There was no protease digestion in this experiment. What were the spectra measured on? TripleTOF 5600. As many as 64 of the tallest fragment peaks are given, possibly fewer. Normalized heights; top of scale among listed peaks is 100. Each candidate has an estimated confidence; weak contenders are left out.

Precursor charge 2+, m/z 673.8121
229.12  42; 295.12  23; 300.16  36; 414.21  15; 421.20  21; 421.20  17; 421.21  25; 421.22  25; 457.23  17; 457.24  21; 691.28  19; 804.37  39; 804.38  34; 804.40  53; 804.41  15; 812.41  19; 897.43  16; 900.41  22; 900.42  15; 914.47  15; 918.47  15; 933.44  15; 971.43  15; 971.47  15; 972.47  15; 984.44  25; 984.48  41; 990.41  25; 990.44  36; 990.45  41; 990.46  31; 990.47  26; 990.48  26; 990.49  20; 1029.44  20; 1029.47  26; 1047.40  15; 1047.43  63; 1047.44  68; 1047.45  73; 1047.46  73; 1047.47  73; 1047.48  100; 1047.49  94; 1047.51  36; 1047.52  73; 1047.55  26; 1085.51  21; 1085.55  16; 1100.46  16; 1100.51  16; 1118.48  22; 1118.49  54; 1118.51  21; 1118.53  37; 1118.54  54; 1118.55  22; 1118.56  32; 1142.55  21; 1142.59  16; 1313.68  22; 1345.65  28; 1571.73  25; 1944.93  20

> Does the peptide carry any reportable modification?
Yes. The peptide carries the following: acetylation on the N-terminus.

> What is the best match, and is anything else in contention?
[Acetyl]-SVAGGEIRGDTGGE
Probability correct: 99%

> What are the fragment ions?
y7 = 691.28; y8 +I = 804.38; y9 +E = 933.44; y10 +G = 990.45; y11 +G = 1047.47; y12 +A = 1118.51; b2 +[Acetyl]-SV = 229.12; b3 +A = 300.16; b5 +GG = 414.21; b8 +EIR = 812.41; b10 +GD = 984.48; b11 +T = 1085.51; b12 +G = 1142.55; y10-H2O = 972.47; y11-H2O = 1029.47; y12-H2O = 1100.51

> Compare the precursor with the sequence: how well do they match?
The error is -1.0 ppm relative to the theoretical m/z of 673.8128.

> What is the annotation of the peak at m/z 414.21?
The identity of the m/z 414.21 peak is b5: the first 5 residues (SVAGG), charge 1+.

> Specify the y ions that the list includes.
y7, y8, y9, y10, y11 and y12.

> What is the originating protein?
dCTP pyrophosphatase 1 (DCTPP1, Q9H773), residues 2 to 15.